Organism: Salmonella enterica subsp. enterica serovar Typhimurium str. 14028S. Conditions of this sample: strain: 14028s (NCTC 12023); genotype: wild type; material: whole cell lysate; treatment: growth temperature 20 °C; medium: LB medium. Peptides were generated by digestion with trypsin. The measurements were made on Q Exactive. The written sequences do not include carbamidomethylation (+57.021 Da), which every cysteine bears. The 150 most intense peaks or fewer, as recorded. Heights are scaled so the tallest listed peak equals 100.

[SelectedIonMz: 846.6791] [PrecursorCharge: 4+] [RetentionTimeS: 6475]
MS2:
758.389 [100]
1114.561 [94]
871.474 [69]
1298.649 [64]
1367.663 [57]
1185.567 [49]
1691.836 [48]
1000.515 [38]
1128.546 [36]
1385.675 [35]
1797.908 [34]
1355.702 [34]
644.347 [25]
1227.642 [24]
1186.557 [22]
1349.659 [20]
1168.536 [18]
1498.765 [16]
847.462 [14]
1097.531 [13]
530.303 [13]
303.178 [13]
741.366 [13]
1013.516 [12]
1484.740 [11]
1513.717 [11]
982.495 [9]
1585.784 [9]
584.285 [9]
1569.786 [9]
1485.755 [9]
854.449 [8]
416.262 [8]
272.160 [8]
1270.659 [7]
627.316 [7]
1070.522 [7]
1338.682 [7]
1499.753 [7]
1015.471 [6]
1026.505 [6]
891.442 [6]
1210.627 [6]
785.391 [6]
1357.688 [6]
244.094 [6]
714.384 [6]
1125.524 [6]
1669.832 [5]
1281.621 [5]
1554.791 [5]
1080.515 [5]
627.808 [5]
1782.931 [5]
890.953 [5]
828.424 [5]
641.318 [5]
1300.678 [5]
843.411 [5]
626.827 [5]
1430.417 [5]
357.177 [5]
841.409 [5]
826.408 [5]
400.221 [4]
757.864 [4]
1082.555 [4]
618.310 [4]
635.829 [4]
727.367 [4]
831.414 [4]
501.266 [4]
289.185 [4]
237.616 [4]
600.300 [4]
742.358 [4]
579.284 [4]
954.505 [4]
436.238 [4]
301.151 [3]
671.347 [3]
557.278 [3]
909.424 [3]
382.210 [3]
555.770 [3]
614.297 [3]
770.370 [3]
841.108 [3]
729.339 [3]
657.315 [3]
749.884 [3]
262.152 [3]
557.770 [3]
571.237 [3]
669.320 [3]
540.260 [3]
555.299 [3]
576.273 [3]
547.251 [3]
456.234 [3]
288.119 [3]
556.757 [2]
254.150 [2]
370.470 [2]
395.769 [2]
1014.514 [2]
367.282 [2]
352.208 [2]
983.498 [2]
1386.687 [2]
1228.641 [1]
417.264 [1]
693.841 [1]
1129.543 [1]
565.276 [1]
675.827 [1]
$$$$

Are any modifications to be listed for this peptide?
No, none.

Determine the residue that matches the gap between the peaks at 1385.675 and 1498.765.
Difference 113.090, in line with leucine or isoleucine (L/I) (residue mass 113.084).

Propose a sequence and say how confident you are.
1) GLTQASRNANDGISIAQTTEGALNEINNNLQR (almost certain, 99%)

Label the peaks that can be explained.
y2 303.178, y3 416.262, y4 530.303, y5 644.347, y6 758.389, y7 871.474, y7(2+) 436.238, y8 1000.515, y9 1114.561, y10 1227.642, y12 1355.702, y13 1484.740, y14 1585.784, b3 272.160, b4 400.221, b7 714.384, b8 828.424, b10 1013.516, b11 1128.546, b12 1185.567, b13 1298.649, b14 1385.675, b15 1498.765, b15(2+) 749.884, b16 1569.786, b16(2+) 785.391, y5-17 627.316, y6-17 741.366, y7-17 854.449, y8-18 982.495, y9-17 1097.531, y10-17 1210.627, y12-17 1338.682, y15-17 1669.832, b3-18 254.150, b4-18 382.210, b11-18(2+) 555.770, b12-17 1168.536, b12-18(2+) 584.285, b13-17 1281.621, b13-17(2+) 641.318, b14-18 1367.663, b18-18(2+) 890.953, b18-17(2+) 891.442, b22-17(2+) 1070.522, a14 1357.688, internal NE 244.094, internal TEG 288.119, internal TQA 301.151, internal LNE 357.177, internal RNAN 456.234, y3 13C 417.264, y8-18 13C 983.498, b10 13C 1014.514, b11 13C 1129.543, y10 13C 1228.641, b14 13C 1386.687, y13 13C 1485.755